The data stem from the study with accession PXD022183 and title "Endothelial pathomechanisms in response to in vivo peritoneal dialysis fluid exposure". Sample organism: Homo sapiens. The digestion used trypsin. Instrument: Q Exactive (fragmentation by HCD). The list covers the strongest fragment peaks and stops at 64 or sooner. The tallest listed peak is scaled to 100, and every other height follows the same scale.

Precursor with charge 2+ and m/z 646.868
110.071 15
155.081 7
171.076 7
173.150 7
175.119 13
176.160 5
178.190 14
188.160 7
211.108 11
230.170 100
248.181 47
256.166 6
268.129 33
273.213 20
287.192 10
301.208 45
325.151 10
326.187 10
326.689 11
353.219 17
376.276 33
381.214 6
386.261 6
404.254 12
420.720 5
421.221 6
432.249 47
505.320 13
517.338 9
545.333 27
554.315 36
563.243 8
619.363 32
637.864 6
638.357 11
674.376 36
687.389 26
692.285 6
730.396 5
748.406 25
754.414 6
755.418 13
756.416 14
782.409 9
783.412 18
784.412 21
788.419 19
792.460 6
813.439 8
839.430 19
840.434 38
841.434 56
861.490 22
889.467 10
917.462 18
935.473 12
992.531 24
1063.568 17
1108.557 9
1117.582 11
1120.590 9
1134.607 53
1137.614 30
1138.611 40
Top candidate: [TMT6plex]-AMLENEK[TMT6plex]
Certainty: 0.99
Intensity explained: 42% | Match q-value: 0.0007 | Neutral mass: 1291.721 Da | Order taken from the database: none
Annotated peaks: 230.17 whole tag, 273.21 a1, 301.21 b1, 376.28 y1, 404.25 a2, 432.25 b2, 505.32 y2, 517.34 a3, 545.33 b3, 619.36 y3, 637.86 parent-H2O++, 638.36 parent-NH3++, 674.38 b4, 730.40 y4-H2O, 748.41 y4, 788.42 b5, 861.49 y5, 889.47 a6, 917.46 b6, 992.53 y6